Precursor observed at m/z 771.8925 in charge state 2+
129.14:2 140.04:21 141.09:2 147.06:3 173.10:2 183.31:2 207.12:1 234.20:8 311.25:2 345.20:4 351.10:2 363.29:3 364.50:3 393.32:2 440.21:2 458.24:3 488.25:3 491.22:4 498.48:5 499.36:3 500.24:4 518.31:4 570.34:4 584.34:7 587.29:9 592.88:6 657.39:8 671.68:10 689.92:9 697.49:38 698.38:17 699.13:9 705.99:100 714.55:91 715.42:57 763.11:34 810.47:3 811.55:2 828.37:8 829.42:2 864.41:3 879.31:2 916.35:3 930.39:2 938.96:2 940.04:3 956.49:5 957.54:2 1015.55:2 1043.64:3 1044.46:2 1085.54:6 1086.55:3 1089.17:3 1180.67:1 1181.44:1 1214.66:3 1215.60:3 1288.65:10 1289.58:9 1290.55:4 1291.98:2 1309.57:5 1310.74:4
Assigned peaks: 147.06: y1 +K; 234.20: y2 +S; 363.29: y3 +E; 500.24: y4 +H; 1085.54: y9; 1214.66: y10 +E; 671.68: y11^2 +Q; 458.24: b4; 1043.64: b9; 1180.67: b10 +H; 1309.57: b11 +E; 129.14: y1-H2O; 345.20: y3-H2O; 311.25: b3-H2O; 440.21: b4-H2O; 689.92: b12-H2O^2; 173.10: a2; 587.29: y5 or b5; 763.11: precursor-H2O^2; 1044.46: b9 M+1; 1086.55: y9 M+1; 1215.60: y10 M+1; 1310.74: b11 M+1
ID: LSQEEQLKSHESK
Conf.: 99%
Formula: C64H107N19O25 | Theoretical neutral mass: 1541.7686 Da | Precursor mass error: +1.2 ppm | Cleavages seen: 7 of 12 | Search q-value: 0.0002 | Source protein: PH and SEC7 domain-containing protein 3 (Psd3, Q2PFD7) | Location: 916-928 | Precursor neutral mass: 1541.770 Da | Order not shown by the fragments: L1-S2, E5-S9

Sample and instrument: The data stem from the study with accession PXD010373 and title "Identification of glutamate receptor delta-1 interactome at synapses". The sample was obtained from Mus musculus. Recorded for this sample: strain: Swiss; material: brain synaptic membrane fraction; time: postnatal day 15; extract: immunoprecipitation, on-bead tryptic digest. Proteins were digested with trypsin. Fragmentation: HCD; instrument: Orbitrap Fusion Lumos. Low-resolution MS/MS; allow 0.5 m/z on fragment masses.